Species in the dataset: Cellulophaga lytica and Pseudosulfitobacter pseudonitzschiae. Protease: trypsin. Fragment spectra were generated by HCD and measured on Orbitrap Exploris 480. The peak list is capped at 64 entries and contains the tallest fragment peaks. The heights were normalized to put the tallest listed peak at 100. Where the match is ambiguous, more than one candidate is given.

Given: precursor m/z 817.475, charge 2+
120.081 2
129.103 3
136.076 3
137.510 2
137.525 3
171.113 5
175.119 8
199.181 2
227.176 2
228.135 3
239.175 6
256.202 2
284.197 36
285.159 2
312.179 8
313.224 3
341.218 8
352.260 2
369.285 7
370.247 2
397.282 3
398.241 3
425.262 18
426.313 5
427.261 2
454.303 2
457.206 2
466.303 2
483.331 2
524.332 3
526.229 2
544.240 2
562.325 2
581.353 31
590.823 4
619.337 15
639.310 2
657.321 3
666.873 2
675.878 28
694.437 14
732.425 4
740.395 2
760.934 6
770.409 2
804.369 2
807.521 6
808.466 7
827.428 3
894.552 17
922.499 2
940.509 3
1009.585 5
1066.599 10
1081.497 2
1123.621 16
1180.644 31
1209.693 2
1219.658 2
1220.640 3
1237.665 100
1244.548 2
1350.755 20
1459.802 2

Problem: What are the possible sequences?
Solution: {"LGILGGGGDSLIGVLHR": "99%"}

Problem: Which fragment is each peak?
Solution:
- y1, 175.119
- y2, 312.179
- y3, 425.262
- y4, 524.332
- y5, 581.353
- y6, 694.437
- y7, 807.521
- y8, 894.552
- y9, 1009.585
- y10, 1066.599
- y11, 1123.621
- y12, 1180.644
- y12++, 590.823
- y13, 1237.665
- y13++, 619.337
- y14, 1350.755
- y14++, 675.878
- y15++, 732.425
- y16++, 760.934
- b2, 171.113
- b3, 284.197
- b4, 397.282
- b5, 454.303
- b9, 740.395
- b10, 827.428
- b11, 940.509
- b14, 1209.693
- y13-H2O, 1219.658
- y13-NH3, 1220.640
- y14-H2O++, 666.873
- b11-H2O, 922.499
- a3, 256.202
- a4, 369.285
- p-H2O++, 808.466
- int IL-CO, 199.181
- int IL, 227.176
- int LGG, 228.135
- int LGGG, 285.159
- int GILG, 341.218

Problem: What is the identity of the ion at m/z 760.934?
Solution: Identity of m/z 760.934: y16++ - the last 16 residues (GILGGGGDSLIGVLHR), charge 2+.